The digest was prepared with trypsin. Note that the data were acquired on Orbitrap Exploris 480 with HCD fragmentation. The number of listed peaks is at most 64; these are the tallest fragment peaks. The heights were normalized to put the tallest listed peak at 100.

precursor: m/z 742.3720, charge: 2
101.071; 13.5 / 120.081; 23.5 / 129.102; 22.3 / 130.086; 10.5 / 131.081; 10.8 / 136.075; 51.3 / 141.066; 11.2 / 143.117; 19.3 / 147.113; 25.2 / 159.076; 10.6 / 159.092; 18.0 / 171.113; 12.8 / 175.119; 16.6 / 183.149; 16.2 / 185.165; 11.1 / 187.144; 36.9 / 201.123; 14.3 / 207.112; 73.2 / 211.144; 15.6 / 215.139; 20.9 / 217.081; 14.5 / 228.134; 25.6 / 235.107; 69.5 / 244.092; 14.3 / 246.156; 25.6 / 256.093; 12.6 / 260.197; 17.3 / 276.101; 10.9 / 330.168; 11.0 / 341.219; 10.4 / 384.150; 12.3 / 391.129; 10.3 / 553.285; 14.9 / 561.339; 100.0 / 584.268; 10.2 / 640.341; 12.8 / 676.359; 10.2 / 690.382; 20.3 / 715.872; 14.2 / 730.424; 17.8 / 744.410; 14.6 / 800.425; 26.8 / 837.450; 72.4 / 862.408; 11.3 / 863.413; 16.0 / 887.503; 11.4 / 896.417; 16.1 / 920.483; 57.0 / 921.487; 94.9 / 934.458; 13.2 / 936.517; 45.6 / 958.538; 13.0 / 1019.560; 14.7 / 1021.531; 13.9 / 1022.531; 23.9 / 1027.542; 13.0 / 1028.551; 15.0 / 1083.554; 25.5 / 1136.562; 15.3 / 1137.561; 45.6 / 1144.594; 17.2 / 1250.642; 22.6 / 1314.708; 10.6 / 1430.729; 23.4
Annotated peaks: {"175.119": "y1", "246.156": "y2", "676.359": "y6", "920.483": "y8", "1021.531": "y9", "1136.562": "y10", "235.107": "b2", "330.168": "y6-NH3 2+", "207.112": "a2", "120.081": "immonium F", "136.075": "immonium Y"}
Call: AYLDTPFTLTDAR - 98%
Mods: none; Calculated monoisotopic mass: 1482.7355 Da; Matched intensity: 24%; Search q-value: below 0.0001; Measured neutral mass: 1482.729 Da; Order taken from the database: A1-Y2, P6-F7, T8-D11
Likely interfering peptide: GTDGAM[+15.9949]VFEPGFLK, 2+, precursor 742.86. Ions: y1 147.113, b2 159.076, y2 260.197, y5 561.339, y6 690.382, y7 837.450, y8 936.517, y9 1083.554